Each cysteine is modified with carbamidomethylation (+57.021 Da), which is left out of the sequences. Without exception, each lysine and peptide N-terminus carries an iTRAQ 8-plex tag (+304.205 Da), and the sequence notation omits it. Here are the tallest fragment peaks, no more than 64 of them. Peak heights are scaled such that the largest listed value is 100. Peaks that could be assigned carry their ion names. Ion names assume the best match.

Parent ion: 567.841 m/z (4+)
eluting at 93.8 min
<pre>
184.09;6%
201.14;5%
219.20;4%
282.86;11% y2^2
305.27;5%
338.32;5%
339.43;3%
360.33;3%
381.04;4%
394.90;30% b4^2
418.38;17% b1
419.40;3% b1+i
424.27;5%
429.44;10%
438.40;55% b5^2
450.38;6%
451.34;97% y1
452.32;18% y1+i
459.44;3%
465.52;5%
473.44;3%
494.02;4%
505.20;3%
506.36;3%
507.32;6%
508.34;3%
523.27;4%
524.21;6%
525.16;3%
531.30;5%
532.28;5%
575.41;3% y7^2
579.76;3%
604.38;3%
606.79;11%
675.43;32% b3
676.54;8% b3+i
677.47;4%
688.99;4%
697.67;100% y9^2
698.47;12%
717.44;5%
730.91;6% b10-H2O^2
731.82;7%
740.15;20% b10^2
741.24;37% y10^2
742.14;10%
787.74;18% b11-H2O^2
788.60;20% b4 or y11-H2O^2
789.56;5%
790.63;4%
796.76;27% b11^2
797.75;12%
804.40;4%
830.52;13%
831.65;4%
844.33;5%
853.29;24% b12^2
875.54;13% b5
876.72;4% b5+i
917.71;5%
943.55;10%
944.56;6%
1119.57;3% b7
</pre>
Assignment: IEQLSPFPFDLLLK
Assignment confidence: 99%
Could also be: none in contention
PTMs: only the fixed ones; Theoretical neutral mass: 2267.3391 Da; Bond coverage: 9 of 13; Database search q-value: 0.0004; Neutral mass: 2267.335 Da; Stretches of unproven order: E2-Q3, P6-F7, P8-D10

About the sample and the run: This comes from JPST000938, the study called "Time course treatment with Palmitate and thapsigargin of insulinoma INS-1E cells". The sample is from Rattus rattus. The sample: material: INS-1E insulinoma cells; strain: INS-1E. Digested with trypsin. For these measurements the instrument was LTQ Orbitrap Velos and fragmentation was done by CID. Expect fragment mass errors of up to 0.5 m/z.